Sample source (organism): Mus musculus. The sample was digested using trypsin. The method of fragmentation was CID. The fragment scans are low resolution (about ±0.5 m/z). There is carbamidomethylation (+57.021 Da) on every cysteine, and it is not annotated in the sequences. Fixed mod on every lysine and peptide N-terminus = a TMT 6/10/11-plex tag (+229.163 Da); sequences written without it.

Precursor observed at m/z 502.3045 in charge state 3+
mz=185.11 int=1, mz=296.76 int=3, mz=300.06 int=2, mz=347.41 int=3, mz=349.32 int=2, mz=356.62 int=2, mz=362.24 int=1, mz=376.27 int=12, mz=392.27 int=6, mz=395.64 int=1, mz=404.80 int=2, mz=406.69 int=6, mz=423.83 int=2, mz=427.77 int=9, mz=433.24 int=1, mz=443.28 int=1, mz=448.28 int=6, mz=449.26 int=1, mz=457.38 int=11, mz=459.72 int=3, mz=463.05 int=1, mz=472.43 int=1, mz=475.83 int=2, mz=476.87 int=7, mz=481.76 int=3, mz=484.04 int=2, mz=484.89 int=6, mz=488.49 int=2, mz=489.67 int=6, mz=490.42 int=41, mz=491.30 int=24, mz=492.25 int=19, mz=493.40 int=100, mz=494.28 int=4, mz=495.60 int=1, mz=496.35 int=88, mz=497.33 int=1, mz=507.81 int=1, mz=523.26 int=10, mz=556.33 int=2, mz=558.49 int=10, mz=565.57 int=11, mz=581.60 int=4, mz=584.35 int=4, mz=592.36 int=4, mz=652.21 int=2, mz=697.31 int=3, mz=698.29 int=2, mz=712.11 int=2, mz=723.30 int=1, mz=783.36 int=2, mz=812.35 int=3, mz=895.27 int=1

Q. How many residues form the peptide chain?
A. The peptide is 9 residues long.

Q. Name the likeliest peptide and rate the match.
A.
- QLLLDTTDK (secure)

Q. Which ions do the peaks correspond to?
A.
- p-H2O^3, 496.35
- y2, 491.30
- y1, 376.27
- b8^2 or y8-H2O^2, 565.57
- b6^2, 457.38
- b6-H2O^2, 448.28
- b5^2, 406.69
- b3, 584.35
- y3, 592.36
- y4^2, 347.41
- b4, 697.31
- b5, 812.35
- y3^2, 296.76
- b4+i, 698.29

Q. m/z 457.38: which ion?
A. The peak at m/z 457.38 belongs to b6^2, i.e. the first 6 residues (QLLLDT), charge 2+.

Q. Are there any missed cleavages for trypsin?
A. No missed cleavages.

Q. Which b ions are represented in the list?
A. b3, b4, b5 and b6.

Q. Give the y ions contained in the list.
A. y1, y2, y3 and y4.